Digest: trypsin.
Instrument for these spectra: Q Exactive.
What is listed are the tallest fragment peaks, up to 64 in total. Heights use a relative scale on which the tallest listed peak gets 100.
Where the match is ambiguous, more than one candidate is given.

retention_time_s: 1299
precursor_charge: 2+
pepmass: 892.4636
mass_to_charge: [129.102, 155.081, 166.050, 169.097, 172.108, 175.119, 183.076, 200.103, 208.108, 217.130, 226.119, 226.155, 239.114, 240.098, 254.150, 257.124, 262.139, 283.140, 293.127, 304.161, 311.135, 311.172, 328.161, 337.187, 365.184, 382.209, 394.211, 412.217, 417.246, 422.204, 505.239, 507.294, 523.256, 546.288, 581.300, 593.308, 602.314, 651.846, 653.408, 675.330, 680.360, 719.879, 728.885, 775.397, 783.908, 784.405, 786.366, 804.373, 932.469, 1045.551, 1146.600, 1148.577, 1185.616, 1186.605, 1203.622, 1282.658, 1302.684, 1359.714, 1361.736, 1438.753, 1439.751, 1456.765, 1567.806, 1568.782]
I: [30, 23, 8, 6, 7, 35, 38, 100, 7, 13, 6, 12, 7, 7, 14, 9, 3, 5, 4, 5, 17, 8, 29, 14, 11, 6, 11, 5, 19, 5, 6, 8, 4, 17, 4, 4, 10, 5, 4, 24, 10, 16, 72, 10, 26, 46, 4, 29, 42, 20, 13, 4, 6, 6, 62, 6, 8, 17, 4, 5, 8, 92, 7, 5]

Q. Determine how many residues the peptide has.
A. Residues: 16.

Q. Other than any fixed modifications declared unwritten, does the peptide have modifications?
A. No modifications to list.

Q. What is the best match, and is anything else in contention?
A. AQQPGVGTIKEEELER, 99%

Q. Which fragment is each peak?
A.
internal PG 155.08
a2 172.11
y1 175.12
b2-NH3 183.08
b2 200.10
internal QP 226.12
internal PGV 254.15
internal QQ 257.12
internal QPG 283.14
y2 304.16
b3-NH3 311.14
internal PGVG 311.17
b3 328.16
internal QPGV 382.21
internal PGVGT 412.22
y3 417.25
y4 546.29
b6 581.30
y10-H2O^2 593.31
y10^2 602.31
y11^2 651.85
y5 675.33
y12^2 680.36
y13-H2O^2 719.88
y13^2 728.89
y14-H2O^2 783.91
y14-NH3^2 784.41
y6-H2O 786.37
y6 804.37
y7 932.47
y8 1045.55
y9 1146.60
y10-H2O 1185.62
y10-NH3 1186.61
y10 1203.62
y11 1302.68
y12 1359.71
y13-H2O 1438.75
y13-H2O+i 1439.75
y13 1456.77
y14-NH3 1567.81

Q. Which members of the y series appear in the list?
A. y1, y2, y3, y4, y5, y6, y7, y8, y9, y10, y11, y12 and y13.

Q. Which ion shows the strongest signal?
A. mz=200.103; ion=b2; description=the first 2 residues (AQ), charge 1+

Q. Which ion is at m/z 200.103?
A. m/z 200.103 is b2: the first 2 residues (AQ), charge 1+.